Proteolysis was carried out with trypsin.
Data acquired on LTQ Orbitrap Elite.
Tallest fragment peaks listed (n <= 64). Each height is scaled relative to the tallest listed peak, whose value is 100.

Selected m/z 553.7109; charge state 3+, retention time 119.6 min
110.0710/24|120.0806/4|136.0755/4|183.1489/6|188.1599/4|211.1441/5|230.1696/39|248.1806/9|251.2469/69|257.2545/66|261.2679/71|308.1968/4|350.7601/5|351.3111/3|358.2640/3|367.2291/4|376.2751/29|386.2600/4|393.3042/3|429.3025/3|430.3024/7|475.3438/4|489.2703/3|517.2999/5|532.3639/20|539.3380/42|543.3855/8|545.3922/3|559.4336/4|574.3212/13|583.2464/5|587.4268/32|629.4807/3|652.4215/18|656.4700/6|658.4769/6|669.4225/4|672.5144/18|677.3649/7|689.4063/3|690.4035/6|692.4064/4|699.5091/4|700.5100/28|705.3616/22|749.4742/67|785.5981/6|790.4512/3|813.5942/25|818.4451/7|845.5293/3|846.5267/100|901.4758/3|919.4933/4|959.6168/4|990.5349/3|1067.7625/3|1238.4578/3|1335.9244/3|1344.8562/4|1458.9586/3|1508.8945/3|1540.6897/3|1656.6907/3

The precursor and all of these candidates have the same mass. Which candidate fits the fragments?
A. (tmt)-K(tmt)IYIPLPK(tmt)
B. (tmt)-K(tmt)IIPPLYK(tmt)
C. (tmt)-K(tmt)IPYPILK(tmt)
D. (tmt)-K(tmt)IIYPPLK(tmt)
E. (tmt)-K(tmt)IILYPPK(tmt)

B - (tmt)-K(tmt)IIPPLYK(tmt).

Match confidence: confident
Peak labels: 136.08 = imm(Y) | 183.15 = int. IP-CO | 211.14 = int. IP | 230.17 = tag ion | 308.20 = int. IPP | 350.76 = b2(2+) | 358.26 = y1-H2O | 376.28 = y1 | 539.34 = y2 | 559.43 = a1 | 587.43 = b1 | 652.42 = y3 | 672.51 = a2 | 700.51 = b2 | 749.47 = y4 | 785.60 = a3 | 813.59 = b3 | 846.53 = y5 | 959.62 = y6